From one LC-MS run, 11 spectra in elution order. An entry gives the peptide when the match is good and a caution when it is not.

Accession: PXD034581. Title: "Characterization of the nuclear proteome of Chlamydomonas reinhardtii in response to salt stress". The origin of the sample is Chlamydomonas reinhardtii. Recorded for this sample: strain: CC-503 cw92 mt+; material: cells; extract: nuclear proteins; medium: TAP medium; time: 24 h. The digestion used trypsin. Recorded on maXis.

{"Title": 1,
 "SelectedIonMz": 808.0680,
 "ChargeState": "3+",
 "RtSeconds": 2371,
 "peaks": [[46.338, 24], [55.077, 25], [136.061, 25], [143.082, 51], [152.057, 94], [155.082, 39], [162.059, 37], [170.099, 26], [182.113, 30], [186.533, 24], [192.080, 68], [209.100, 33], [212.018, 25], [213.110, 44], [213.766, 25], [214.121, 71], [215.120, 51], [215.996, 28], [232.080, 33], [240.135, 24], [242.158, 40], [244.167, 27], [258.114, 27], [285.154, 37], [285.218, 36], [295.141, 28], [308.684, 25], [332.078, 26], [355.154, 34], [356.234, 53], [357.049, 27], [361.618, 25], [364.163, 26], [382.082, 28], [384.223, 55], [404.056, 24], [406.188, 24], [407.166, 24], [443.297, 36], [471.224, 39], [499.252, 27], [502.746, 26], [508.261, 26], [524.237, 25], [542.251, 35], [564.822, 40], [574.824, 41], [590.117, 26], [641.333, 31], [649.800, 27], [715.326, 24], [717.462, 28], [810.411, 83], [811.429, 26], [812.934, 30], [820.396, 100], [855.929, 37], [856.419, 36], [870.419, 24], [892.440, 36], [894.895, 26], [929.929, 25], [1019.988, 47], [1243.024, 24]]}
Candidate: AAAAVADAAAPGGATDAAGQNAADKAPK
Match probability: 0.90
Theoretical neutral mass: 2421.1884 Da
Bonds covered: 9 of 27
Neutral mass: 2421.182 Da
Ions assigned: b2 at 143.082; b3 at 214.121; int. AAP at 240.135; y2 at 244.167; b4 at 285.154; b5 at 384.223; y4 at 443.297; b8 at 641.333; y18(2+) at 820.396; y19(2+) at 855.929; y23(2+) at 1019.988

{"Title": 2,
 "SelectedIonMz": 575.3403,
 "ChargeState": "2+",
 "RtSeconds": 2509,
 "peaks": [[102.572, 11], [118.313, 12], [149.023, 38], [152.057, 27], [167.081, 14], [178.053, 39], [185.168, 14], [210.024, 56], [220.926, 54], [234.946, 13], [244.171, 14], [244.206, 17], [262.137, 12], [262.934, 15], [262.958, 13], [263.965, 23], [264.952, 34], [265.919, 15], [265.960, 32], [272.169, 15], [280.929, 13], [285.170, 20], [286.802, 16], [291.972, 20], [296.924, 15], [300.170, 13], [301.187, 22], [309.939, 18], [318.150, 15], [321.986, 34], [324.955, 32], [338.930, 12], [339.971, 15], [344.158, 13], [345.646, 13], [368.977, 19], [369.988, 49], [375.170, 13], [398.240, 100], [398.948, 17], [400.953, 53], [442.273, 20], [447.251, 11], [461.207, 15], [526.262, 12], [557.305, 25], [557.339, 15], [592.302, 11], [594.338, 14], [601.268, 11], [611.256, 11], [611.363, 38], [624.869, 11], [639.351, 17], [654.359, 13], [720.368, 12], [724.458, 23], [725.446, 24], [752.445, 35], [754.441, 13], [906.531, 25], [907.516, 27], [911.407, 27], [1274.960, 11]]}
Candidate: GARPSGLLPGPK
Match probability: 0.55
Neutral mass: 1148.666 Da
Ions assigned: b3 at 285.170; y3 at 301.187; y4 at 398.240; a7 at 611.363; b7 at 639.351; b8 at 752.445; b10 at 906.531

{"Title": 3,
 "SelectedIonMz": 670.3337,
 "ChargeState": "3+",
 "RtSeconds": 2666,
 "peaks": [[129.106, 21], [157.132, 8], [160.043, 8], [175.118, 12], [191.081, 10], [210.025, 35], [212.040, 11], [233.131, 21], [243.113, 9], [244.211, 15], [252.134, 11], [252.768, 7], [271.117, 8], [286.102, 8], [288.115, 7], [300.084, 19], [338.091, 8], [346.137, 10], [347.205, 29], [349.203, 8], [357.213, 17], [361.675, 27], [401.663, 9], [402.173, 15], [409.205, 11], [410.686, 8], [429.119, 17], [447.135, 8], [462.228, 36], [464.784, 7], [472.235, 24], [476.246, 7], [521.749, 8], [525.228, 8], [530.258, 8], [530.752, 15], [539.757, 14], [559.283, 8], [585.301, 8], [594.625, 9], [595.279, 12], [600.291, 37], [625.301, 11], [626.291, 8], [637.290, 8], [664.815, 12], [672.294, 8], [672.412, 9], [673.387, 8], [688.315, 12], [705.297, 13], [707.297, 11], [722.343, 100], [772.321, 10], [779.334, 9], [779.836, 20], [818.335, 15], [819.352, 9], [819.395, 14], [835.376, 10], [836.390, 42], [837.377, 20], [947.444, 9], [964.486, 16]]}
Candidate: RGSLGGGSGGGMAGSITTSSRR
Match probability: 0.20
Other contenders: SETQEIERNLIAM(+15.99)RM(+15.99)R (0.20)
The evidence is split between these peptides.
Neutral mass: 2007.979 Da
Ions assigned for the leading candidate: y1 at 175.118; b7 at 585.301; b15(2+) at 595.279

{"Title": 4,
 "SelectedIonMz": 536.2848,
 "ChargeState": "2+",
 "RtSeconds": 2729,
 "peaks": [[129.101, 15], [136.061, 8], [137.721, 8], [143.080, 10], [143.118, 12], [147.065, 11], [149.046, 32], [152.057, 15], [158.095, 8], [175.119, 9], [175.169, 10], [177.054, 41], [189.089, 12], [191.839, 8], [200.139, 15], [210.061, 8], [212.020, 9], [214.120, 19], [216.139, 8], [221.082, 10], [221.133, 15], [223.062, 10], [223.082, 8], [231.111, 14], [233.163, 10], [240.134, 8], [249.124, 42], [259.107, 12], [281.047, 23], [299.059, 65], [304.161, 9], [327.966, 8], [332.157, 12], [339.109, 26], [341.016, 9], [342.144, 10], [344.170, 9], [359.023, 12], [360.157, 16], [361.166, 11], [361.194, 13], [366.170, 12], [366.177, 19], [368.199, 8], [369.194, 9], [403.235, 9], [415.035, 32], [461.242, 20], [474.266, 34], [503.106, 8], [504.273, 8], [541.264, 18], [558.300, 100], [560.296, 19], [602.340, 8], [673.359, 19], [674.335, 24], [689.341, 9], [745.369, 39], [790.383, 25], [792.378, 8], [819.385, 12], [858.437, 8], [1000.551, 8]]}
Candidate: AAALAGNAAWR
Match probability: 0.90
Theoretical neutral mass: 1070.5621 Da
Bonds covered: 7 of 10
Neutral mass: 1070.555 Da
Ions assigned: b2 at 143.080; y1-NH3 at 158.095; y1 at 175.119; b3 at 214.120; y2-NH3 at 344.170; y2 at 361.194; y6 at 674.335; y7 at 745.369; y10 at 1000.551

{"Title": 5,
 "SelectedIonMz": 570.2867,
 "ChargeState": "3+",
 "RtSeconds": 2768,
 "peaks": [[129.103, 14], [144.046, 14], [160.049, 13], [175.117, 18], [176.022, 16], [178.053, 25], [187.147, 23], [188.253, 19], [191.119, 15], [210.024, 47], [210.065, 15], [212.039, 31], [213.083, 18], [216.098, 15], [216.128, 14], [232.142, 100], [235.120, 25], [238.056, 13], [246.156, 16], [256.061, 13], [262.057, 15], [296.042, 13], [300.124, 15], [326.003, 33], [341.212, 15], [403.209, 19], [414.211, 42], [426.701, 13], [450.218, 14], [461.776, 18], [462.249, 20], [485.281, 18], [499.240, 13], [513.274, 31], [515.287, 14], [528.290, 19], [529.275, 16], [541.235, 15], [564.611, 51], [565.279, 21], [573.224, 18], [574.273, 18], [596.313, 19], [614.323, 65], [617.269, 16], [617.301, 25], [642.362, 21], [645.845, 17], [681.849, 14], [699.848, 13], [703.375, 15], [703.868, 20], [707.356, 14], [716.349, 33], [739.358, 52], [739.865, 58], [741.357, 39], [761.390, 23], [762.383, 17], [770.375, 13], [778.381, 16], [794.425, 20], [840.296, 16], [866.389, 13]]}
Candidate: RAGEVTFSQVMRDGR
Match probability: 0.90
Theoretical neutral mass: 1707.8475 Da
Bonds covered: 8 of 14
Neutral mass: 1707.838 Da
Ions assigned: y1 at 175.117; y2 at 232.142; b4 at 414.211; a5 at 485.281; b5 at 513.274; b10-H2O(2+) at 529.275; precursor-NH3(3+) at 564.611; b6-H2O at 596.313; b6 at 614.323; y5-NH3 at 617.269; b12(2+) at 681.849; y6-NH3 at 716.349; b13(2+) at 739.358; b13(2+)+i at 739.865; y13(2+) at 741.357; b7 at 761.390

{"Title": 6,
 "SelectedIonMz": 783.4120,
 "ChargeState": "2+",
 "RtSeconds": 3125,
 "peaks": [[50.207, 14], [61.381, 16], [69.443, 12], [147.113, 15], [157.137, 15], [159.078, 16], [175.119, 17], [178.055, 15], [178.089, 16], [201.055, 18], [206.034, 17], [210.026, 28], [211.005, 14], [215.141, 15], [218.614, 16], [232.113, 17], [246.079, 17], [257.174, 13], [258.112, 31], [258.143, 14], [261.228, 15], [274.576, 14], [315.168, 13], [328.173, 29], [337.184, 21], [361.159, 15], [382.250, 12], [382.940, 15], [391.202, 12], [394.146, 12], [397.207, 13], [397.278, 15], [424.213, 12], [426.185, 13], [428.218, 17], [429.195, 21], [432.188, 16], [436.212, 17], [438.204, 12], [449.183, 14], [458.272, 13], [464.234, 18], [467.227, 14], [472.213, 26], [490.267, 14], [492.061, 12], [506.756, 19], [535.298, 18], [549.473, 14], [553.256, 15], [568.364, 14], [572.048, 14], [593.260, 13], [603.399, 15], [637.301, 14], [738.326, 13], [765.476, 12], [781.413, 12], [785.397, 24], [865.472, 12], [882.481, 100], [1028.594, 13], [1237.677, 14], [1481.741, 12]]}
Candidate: EAQELLPGGVNSPVR
Match probability: 0.65
Neutral mass: 1564.809 Da
Ions assigned: y1 at 175.119; y4 at 458.272; b5-H2O at 553.256; b7 at 781.413; y9 at 882.481

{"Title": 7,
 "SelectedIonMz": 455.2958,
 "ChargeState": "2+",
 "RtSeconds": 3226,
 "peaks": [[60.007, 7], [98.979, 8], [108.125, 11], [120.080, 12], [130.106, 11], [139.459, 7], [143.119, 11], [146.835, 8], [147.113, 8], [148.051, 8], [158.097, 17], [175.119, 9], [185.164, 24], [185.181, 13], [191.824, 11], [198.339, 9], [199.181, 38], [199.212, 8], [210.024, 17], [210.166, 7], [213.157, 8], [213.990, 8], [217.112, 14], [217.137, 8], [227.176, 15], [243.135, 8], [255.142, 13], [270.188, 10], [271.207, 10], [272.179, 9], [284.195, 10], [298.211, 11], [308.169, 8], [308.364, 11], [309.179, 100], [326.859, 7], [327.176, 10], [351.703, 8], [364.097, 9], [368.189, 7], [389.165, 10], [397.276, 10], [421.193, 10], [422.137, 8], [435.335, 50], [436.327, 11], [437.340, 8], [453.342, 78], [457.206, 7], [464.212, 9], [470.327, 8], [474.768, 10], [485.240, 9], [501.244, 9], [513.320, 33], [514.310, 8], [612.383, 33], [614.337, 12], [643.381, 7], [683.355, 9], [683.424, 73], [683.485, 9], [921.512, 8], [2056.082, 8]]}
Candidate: LLAVLQPR
Match probability: 0.55
Neutral mass: 908.577 Da
Ions assigned: y1 at 175.119; a2 at 199.181; b2 at 227.176; y2-NH3 at 255.142; int. LAV at 284.195; b3 at 298.211; b4 at 397.276; y4 at 513.320; y5 at 612.383; y6 at 683.424

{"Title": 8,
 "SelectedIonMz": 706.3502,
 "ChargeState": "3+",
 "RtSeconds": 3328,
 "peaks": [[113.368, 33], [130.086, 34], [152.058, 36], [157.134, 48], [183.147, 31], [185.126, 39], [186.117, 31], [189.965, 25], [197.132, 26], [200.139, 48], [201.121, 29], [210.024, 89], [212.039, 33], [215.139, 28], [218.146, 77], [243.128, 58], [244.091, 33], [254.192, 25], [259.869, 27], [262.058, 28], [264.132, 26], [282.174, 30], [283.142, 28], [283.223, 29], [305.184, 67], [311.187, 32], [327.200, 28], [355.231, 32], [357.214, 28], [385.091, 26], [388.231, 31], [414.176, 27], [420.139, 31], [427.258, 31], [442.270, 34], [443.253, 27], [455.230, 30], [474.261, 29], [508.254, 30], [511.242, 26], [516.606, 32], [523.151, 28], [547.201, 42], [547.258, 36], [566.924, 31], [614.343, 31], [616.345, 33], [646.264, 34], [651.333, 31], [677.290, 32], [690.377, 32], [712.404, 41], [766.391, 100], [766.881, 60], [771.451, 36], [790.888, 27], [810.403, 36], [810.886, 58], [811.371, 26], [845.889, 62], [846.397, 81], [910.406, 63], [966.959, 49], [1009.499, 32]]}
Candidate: ALIEAGASC(+57.02)VHFEDQLASAK
Match probability: 0.55
Neutral mass: 2116.029 Da
Ions assigned: y1-NH3 at 130.086; a2 at 157.134; b2 at 185.126; y2-H2O at 200.139; y2-NH3 at 201.121; y2 at 218.146; y3 at 305.184; int. HFE at 414.176; b4 at 427.258; y16(2+) at 845.889; y16(2+)+i at 846.397; y17(2+) at 910.406; y18(2+) at 966.959

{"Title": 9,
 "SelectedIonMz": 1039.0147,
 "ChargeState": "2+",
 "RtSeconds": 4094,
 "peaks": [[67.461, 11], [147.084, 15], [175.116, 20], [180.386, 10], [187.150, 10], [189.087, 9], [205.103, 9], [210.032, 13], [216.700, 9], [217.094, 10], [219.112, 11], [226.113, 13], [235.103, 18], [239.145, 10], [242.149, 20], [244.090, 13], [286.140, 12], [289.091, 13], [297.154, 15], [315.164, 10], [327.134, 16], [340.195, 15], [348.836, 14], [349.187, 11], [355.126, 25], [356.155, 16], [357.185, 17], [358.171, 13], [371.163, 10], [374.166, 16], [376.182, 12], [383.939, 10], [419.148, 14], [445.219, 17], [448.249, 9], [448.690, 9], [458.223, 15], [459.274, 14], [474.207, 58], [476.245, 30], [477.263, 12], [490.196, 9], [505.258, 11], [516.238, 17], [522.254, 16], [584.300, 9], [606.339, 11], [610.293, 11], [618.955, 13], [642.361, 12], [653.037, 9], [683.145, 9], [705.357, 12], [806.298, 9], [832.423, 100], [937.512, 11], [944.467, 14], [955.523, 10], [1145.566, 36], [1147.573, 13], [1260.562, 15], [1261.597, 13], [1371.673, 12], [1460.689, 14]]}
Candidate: LQDFLSIDPTDPEFGQVR
Match probability: 0.90
Theoretical neutral mass: 2076.0164 Da
Bonds covered: 8 of 17
Neutral mass: 2076.015 Da
Ions assigned: y1 at 175.116; b2 at 242.149; int. PEF at 374.166; int. DFL at 376.182; y4 at 459.274; y9-NH3(2+) at 516.238; y5 at 606.339; y7 at 832.423; y10 at 1145.566; y11 at 1260.562; y13 at 1460.689

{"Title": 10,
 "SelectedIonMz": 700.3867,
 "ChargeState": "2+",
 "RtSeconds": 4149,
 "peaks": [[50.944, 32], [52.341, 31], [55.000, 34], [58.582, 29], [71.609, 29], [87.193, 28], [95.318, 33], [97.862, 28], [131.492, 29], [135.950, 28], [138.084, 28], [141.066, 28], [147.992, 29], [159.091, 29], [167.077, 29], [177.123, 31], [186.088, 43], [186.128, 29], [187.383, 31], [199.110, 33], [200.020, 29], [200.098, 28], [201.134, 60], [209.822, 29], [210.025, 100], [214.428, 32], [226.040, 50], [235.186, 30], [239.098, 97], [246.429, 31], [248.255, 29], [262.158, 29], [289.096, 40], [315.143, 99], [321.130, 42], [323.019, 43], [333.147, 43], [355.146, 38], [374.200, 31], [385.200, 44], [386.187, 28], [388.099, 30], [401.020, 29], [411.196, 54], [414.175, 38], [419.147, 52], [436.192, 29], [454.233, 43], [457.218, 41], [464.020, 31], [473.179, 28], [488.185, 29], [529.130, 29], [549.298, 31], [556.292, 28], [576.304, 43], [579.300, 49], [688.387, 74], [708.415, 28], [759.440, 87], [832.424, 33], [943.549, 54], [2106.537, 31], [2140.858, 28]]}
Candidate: AAWQLAAISELAR
Match probability: 0.45
Neutral mass: 1398.759 Da
Ions assigned: imm. W at 159.091; b4 at 457.218; y6 at 688.387; y7 at 759.440; y9 at 943.549

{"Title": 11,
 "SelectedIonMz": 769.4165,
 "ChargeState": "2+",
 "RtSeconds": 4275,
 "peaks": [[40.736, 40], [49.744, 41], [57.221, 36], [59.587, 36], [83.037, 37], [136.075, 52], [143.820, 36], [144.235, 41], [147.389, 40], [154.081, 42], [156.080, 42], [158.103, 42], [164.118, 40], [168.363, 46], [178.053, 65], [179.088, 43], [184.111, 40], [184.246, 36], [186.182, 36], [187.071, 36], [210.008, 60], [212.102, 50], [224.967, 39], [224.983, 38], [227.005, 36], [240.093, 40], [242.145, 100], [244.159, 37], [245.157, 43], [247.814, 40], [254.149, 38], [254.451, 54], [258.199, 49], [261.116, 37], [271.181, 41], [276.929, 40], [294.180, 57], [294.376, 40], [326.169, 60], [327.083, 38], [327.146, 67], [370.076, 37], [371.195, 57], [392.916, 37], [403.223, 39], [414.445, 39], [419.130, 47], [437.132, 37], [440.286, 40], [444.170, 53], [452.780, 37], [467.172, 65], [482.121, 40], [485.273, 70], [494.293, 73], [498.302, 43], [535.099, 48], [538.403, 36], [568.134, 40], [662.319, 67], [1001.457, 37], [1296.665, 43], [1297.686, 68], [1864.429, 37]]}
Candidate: no peptide assigned
Neutral mass: 1536.818 Da